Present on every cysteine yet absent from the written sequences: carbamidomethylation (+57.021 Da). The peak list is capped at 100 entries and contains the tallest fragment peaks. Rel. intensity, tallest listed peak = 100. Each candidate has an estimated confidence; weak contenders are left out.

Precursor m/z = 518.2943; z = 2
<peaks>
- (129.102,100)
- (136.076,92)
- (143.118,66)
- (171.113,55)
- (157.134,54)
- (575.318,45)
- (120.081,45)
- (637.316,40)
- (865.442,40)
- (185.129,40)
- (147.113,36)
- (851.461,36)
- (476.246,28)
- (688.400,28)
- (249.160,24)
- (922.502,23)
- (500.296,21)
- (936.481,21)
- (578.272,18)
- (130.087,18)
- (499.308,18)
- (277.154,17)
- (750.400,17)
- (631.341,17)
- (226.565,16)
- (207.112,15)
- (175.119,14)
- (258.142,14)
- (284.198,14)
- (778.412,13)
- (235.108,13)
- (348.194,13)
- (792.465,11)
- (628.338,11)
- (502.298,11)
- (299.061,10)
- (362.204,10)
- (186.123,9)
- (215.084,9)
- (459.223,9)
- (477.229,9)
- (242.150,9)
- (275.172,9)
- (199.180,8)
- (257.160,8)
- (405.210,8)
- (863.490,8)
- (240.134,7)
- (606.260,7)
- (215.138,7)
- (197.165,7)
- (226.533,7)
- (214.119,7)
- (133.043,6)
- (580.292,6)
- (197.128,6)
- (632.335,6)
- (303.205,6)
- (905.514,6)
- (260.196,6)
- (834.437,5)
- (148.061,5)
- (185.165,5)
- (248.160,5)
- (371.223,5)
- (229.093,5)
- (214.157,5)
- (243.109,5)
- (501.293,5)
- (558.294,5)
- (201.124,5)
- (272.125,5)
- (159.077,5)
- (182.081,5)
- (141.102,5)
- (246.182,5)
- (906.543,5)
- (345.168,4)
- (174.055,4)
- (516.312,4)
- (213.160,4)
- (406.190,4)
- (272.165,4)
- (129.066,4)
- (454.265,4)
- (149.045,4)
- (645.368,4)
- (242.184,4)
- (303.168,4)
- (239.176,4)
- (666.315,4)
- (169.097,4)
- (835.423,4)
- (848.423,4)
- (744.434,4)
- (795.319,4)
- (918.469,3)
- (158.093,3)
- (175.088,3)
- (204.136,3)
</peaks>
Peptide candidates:
1. IAYLVNNTK	near certain
Precursor mass error: -1.9 ppm; Intensity explained: 39%; Bonds covered: 8 of 8; Organism: Fervidobacterium pennivorans
What each peak is:
147.11,y1
248.16,y2
362.20,y3
476.25,y4
575.32,y5
688.40,y6
851.46,y7
922.50,y8
185.13,b2
348.19,b3
129.10,y1-H2O
130.09,y1-NH3
459.22,y4-NH3
558.29,y5-NH3
834.44,y7-NH3
157.13,a2
136.08,immonium Y
Further peaks fit a co-eluting peptide: VASFENQLK (2+, m/z 518.28): b2 171.11, y2 260.20, y4 502.30, y5 631.34, y6 778.41, y7 865.44, y8 936.48

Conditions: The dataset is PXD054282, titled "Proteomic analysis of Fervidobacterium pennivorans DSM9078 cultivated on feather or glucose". The material is from Fervidobacterium pennivorans DSM 9078. Sample conditions: strain: DSM 9078; genome: CP003260. The digestion used trypsin. The experiment used Orbitrap Exploris 480 as its mass spectrometer.